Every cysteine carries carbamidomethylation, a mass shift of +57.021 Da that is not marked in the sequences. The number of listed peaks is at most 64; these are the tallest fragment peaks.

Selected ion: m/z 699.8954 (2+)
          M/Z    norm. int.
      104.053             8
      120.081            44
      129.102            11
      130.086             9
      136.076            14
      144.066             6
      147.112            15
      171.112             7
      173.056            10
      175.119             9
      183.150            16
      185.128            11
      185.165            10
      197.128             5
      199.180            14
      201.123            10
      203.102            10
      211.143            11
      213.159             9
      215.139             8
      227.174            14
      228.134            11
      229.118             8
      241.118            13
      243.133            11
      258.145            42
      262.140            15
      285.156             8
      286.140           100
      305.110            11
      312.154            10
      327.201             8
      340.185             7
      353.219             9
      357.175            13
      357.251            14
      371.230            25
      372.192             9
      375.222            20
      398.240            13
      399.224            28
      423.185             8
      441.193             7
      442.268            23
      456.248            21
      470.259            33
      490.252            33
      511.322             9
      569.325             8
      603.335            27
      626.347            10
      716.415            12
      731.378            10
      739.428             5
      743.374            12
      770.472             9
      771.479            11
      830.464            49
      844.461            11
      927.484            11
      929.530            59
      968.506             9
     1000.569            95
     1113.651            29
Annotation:
y1-H2O	129.102
y1-NH3	130.086
y1	147.112
internal-GL	171.112
b2	173.056
internal-LA	185.128
internal-LL-CO	199.180
internal-LD-CO	201.123
internal-LL	227.174
internal-NI	228.134
internal-LD	229.118
a3	258.145
y2	262.140
internal-AVN	285.156
b3	286.140
internal-VNI	327.201
a4	371.230
y3	375.222
internal-LAVN	398.240
b4	399.224
a5	442.268
internal-NILD	456.248
b5	470.259
y4	490.252
b6	569.325
y5	603.335
y6	716.415
y7	830.464
y8	929.530
y9	1000.569
y10	1113.651
Candidate sequences:
1. N[Deamidated]GLLAVNILDIDK [very high, 98%]
Molecular formula: C62H107N15O21; Theoretical neutral mass: 1397.7766 Da; Precursor error: -0.2 ppm; Bonds covered: 11 of 12; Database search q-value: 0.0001; Protein: Uncharacterized protein (PSYICH_LOCUS5550, A0A9P0GCF3); Location: 65-77; Species: Psylliodes chrysocephalus; Observed mass: 1397.776 Da

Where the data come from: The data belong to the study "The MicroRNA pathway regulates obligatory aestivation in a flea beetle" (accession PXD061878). Sample species: Psylliodes chrysocephalus. Sample conditions: material: whole body, adult females (pool of 4). The sample was digested using trypsin. Instrument = Q Exactive; fragmentation = HCD.